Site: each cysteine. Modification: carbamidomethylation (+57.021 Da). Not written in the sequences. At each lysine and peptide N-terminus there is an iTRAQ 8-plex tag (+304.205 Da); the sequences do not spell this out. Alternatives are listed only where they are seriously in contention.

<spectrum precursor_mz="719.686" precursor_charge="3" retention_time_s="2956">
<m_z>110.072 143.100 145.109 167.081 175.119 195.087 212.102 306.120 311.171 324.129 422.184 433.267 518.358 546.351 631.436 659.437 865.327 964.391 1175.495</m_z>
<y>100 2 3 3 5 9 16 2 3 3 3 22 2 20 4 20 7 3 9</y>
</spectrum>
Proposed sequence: QLLHGEPNVSY(+79.97)ICSR
Assignment confidence: 90%
Competing matches: QLLHGEPNVS(+79.97)YICSR 5%
Same sequence; the site is what is uncertain.
PTMs: phosphorylation on Y11
Elemental formula: C83[13C]7H146N26[15N]O30PS
Calculated monoisotopic mass: 2156.0392 Da
Intensity explained: 97%
Bonds covered: 8 of 14
Fragment ions for the first candidate:
110.072,immonium H
175.119,y1
195.087,internal HG
212.102,internal PN
306.120,internal HGE-18
311.171,internal PNV
324.129,internal HGE
422.184,y3
433.267,b1
518.358,a2
546.351,b2
631.436,a3
659.437,b3
865.327,y6
964.391,y7
1175.495,y9

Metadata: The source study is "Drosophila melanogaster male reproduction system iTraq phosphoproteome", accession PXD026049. organism=Drosophila melanogaster. The sample: material: male reproductive system (testis, accessory gland, ejaculatory duct, ejaculatory bulb); extract: TiO2 phosphopeptide enrichment; mixed conditions: Wolbachia wMel-infected and uninfected males, 3 replicates each. Protein cleavage by trypsin. Measured on Q Exactive HF (HCD).